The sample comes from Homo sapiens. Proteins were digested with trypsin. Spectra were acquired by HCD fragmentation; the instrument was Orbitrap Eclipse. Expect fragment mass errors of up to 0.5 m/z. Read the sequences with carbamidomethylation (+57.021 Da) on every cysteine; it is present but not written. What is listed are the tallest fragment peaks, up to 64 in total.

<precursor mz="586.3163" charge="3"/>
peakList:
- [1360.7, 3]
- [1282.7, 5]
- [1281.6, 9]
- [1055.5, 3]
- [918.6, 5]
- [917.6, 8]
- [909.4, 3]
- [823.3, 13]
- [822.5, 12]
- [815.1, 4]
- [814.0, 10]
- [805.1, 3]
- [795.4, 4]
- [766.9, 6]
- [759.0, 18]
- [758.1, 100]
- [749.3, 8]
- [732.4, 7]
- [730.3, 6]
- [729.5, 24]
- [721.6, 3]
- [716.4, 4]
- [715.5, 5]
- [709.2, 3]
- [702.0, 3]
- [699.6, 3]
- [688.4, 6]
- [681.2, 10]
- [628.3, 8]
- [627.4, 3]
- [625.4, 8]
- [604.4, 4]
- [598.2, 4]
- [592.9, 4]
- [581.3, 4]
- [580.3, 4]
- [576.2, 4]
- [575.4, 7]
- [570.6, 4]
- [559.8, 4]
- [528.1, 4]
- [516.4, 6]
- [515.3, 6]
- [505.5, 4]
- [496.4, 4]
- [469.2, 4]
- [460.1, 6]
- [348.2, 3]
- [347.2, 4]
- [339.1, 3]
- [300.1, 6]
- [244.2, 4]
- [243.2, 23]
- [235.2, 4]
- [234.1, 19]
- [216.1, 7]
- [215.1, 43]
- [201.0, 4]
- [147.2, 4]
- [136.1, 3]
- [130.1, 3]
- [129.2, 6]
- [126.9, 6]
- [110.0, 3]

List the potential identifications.
  LEGPGEQETKLDLISK [confident, 99%]

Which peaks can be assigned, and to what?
[(129.2, "y1-H2O"), (147.2, "y1"), (215.1, "a2"), (234.1, "y2"), (243.2, "b2"), (300.1, "b3"), (347.2, "y3"), (575.4, "y5"), (576.2, "y5 isotope"), (681.2, "y12^2"), (688.4, "y6"), (729.5, "y13^2"), (749.3, "y14-H2O^2 or y14-NH3^2"), (758.1, "y14^2"), (822.5, "y15^2"), (823.3, "b8-NH3"), (917.6, "y8"), (918.6, "y8 isotope"), (1360.7, "y12")]

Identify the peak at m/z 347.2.
For m/z 347.2, the assignment is y3: the last 3 residues (ISK), charge 1+.

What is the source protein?
Equilibrative nucleoside transporter 1 (SLC29A1, Q99808), residues 240 to 255.

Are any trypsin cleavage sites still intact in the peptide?
1, C-terminal to K10.

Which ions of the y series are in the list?
y1, y2, y3, y5, y6, y8, y12, y13, y14 and y15.